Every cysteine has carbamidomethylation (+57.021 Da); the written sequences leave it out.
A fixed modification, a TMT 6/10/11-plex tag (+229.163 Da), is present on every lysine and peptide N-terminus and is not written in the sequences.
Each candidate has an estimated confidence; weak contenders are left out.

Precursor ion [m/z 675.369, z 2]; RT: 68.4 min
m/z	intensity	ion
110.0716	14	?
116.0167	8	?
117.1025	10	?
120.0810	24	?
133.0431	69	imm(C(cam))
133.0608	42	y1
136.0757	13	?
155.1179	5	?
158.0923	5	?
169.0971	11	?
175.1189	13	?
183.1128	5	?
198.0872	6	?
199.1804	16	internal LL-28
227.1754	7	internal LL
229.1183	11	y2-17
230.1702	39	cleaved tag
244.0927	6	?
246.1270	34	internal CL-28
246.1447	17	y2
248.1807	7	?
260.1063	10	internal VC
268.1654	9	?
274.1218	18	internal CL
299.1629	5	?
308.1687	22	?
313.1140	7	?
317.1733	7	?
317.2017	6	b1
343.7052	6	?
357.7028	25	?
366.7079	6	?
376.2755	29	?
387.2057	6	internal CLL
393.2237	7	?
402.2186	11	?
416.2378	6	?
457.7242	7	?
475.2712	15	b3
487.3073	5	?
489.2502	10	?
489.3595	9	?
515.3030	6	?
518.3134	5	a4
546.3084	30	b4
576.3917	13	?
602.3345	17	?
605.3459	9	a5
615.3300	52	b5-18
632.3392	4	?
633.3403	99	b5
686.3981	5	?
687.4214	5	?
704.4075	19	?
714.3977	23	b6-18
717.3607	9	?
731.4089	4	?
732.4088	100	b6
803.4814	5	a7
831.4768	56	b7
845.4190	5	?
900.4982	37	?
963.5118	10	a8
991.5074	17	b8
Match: SGTASVVCLLN - 0.99
Calculated monoisotopic mass: 1348.7223 Da
Explained intensity: 62%
Measured neutral mass: 1348.723 Da
Specificity: one end was not made by the enzyme
Residues whose order the peaks leave open: G2-T3

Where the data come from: In terms of species, the sample is from Homo sapiens. The sample: run type: fraction series; material: corneal stroma tissue (surgical lenticule); clinical group: myopia; tmt channels: low myopia (3 pools) and high myopia (3 pools); fraction: fraction 8. The proteins had been digested by trypsin. The peptide ions were fragmented by HCD; the mass spectrometer was Q Exactive.